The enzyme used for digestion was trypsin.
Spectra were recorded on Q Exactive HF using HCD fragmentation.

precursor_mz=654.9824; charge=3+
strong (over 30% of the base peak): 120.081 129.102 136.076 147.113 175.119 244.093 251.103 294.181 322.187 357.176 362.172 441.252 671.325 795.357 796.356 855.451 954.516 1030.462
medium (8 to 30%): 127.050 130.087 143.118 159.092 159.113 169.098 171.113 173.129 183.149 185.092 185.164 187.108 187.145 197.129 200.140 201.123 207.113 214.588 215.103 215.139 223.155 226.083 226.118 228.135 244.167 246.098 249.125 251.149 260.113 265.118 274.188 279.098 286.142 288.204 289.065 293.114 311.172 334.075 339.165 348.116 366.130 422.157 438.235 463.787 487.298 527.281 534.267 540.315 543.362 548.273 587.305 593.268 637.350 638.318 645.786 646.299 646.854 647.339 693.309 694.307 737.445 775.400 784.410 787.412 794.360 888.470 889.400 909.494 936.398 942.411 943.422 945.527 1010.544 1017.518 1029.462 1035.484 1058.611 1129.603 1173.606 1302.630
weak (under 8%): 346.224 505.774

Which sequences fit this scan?
  VSSNSWEYTGDGHALALR (0.99)

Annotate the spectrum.
Y immonium 136.076 | W immonium 159.092 | a2+ 159.113 | b2-H2O+ 169.098 | y1+ 175.119 | b2+ 187.108 | y2+ 288.204 | y10++ 505.774 | y5+ 543.362 | y11++ 587.305 | y7+ 737.445 | y9+ 909.494 | y10+ 1010.544 | y11+ 1173.606

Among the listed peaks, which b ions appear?
b2.

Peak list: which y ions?
y1, y2, y5, y7, y9, y10 and y11.

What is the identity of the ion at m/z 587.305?
mz=587.305; ion=y11++; description=the last 11 residues (YTGDGHALALR), charge 2+